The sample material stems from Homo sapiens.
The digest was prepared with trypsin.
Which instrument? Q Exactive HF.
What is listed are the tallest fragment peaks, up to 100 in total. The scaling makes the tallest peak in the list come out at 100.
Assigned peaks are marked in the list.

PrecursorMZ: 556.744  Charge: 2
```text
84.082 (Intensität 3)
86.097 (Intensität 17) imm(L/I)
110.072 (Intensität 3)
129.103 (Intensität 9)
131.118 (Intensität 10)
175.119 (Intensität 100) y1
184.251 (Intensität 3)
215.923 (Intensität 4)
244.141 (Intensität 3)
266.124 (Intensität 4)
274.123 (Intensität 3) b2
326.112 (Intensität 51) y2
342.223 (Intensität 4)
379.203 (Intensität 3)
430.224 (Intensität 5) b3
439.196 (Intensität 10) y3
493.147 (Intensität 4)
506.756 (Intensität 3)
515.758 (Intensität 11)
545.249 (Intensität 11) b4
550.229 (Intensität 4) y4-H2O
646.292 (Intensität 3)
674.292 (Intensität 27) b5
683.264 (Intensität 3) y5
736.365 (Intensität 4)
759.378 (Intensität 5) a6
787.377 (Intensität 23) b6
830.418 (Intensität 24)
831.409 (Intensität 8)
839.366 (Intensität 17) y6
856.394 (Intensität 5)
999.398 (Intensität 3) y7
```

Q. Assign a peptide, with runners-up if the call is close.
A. LC[+57.0215]RDELC[+47.9847]R, probability 90%

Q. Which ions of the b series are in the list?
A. b2, b3, b4, b5 and b6.

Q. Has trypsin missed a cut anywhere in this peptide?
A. After R3; 1 in total.

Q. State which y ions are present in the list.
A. y1, y2, y3, y5, y6 and y7.

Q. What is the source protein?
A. Complement C3 (C3, P01024), residues 1505 to 1512.